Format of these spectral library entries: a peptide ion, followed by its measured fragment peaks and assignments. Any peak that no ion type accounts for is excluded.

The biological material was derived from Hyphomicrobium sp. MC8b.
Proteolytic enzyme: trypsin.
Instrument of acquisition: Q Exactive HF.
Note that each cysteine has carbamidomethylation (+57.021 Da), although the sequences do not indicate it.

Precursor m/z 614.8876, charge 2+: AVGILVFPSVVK
Mz 86.097 | y 0.44 | ann L/I immonium
Mz 120.081 | y 0.21 | ann F immonium
Mz 129.102 | y 0.11 | ann y1-H2O
Mz 130.086 | y 0.03 | ann y1-NH3
Mz 143.118 | y 1.00 | ann a2
Mz 147.112 | y 0.10 | ann y1
Mz 167.082 | y 0.05 | ann internal PS-H2O
Mz 171.113 | y 0.51 | ann b2
Mz 185.092 | y 0.06 | ann internal PS
Mz 185.165 | y 0.08 | ann internal LV-CO
Mz 213.160 | y 0.08 | ann internal LV
Mz 217.133 | y 0.02 | ann internal FP-CO
Mz 228.134 | y 0.60 | ann b3
Mz 245.129 | y 0.02 | ann internal FP
Mz 246.181 | y 0.11 | ann y2
Mz 247.144 | y 0.03 | ann internal VF
Mz 266.150 | y 0.20 | ann internal PSV-H2O
Mz 270.182 | y 0.05 | ann internal VGI
Mz 284.160 | y 0.18 | ann internal PSV
Mz 284.197 | y 0.21 | ann internal GIL
Mz 313.223 | y 0.26 | ann a4
Mz 327.242 | y 0.02 | ann y3-H2O
Mz 341.218 | y 0.12 | ann b4
Mz 345.251 | y 0.03 | ann y3
Mz 426.306 | y 0.02 | ann a5
Mz 431.227 | y 0.02 | ann internal VFPS
Mz 432.281 | y 0.03 | ann y4
Mz 454.301 | y 0.02 | ann b5
Mz 492.322 | y 0.02 | ann y9-H2O²⁺
Mz 511.323 | y 0.02 | ann y5-H2O
Mz 529.334 | y 0.58 | ann y5
Mz 658.396 | y 0.06 | ann y6-H2O
Mz 676.403 | y 0.35 | ann y6
Mz 775.472 | y 0.26 | ann y7
Mz 888.552 | y 0.25 | ann y8
Mz 1058.659 | y 0.09 | ann y10
Confidence in the match: 99%

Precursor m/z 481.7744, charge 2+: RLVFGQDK
Mz 72.081 | y 0.30 | ann V immonium
Mz 84.045 | y 0.29 | ann Q-NH3 immonium
Mz 84.081 | y 0.90 | ann K-NH3 immonium
Mz 86.097 | y 0.20 | ann L/I immonium
Mz 88.040 | y 0.20 | ann D immonium
Mz 101.072 | y 0.18 | ann Q immonium
Mz 101.108 | y 0.06 | ann K immonium
Mz 112.087 | y 0.12 | ann R-NH3 immonium
Mz 120.081 | y 0.35 | ann F immonium
Mz 129.102 | y 1.00 | ann y1-H2O
Mz 130.086 | y 0.61 | ann y1-NH3
Mz 147.113 | y 0.67 | ann y1
Mz 244.128 | y 0.06 | ann y2-H2O
Mz 253.166 | y 0.06 | ann b2-NH3
Mz 262.139 | y 0.36 | ann y2
Mz 270.193 | y 0.05 | ann b2
Mz 341.265 | y 0.25 | ann a3
Mz 352.235 | y 0.06 | ann b3-NH3
Mz 369.262 | y 0.27 | ann b3
Mz 373.170 | y 0.06 | ann y3-NH3
Mz 447.220 | y 0.04 | ann y4
Mz 473.261 | y 0.07 | ann precursor-NH3²⁺
Mz 488.334 | y 0.23 | ann a4
Mz 516.328 | y 0.19 | ann b4
Mz 545.354 | y 0.12 | ann a5
Mz 573.353 | y 0.37 | ann b5
Mz 673.416 | y 0.21 | ann a6
Mz 701.411 | y 0.16 | ann b6
Mz 799.410 | y 0.04 | ann b7-NH3
Mz 816.437 | y 0.28 | ann b7
Confidence in the match: 99%